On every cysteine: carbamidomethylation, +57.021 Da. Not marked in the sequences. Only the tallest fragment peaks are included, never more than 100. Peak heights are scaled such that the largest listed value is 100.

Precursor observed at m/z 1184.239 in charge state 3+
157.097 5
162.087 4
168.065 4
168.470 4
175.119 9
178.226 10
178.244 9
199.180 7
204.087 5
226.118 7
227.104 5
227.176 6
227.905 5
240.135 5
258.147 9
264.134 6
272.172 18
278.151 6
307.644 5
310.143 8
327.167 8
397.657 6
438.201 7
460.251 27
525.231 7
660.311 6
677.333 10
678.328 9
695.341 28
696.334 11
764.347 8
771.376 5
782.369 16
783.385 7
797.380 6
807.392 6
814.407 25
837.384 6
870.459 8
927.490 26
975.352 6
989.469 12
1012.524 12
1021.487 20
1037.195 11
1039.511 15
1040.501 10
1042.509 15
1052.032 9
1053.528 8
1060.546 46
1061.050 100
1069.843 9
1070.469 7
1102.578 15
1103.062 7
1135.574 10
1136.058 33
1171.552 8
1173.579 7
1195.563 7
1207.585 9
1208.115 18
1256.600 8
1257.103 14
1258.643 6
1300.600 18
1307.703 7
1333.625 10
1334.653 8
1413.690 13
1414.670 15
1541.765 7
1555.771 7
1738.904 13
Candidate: EKSPPDQSAVPNT(ph)PPSTPVKLEEDLPQEPTSR
Estimated probability: 85%
Other contenders: none
PTMs: phosphorylation on T13
Elemental formula: C149H241N40O58P
Calculated mass: 3549.6876 Da
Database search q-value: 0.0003
Source protein: Alpha-adducin (Add1, Q9QYC0)
Position in protein: 598-629
Protein's organism: Mus musculus
Order not fixed by the main ion series: E1-K2, S3-Q7, S8-V10, P11-T13, P14-V19, P26-E28, P29-S31
Assignments: 175.119 -> y1; 460.251 -> y4; 814.407 -> y7; 927.490 -> y8; 1042.509 -> y9; 1171.552 -> y10; 1300.600 -> y11; 1413.690 -> y12; 1541.765 -> y13; 1060.546 -> y19++; 1256.600 -> y22++; 258.147 -> b2; 782.369 -> b7; 1039.511 -> b10; 797.380 -> y7-NH3; 1052.032 -> y19-NH3++; 240.135 -> b2-H2O; 327.167 -> b3-H2O; 764.347 -> b7-H2O; 1021.487 -> b10-H2O; 1333.625 -> b13-H3PO4; 438.201 -> int(PPDQ); 525.231 -> int(PPDQS); 1061.050 -> y19++ M+1; 1257.103 -> y22++ M+1

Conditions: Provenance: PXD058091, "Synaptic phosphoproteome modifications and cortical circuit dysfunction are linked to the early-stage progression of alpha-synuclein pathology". The analysed material came from Mus musculus. Conditions of this sample: strain: C57; material: sensorimotor cortex homogenate; treatment: monomeric alpha-synuclein (control); time: 3 months post-injection; extract: phosphopeptide enrichment (PolyMAC). The proteins were cleaved with trypsin. Instrument and fragmentation method: Orbitrap Fusion Lumos, HCD.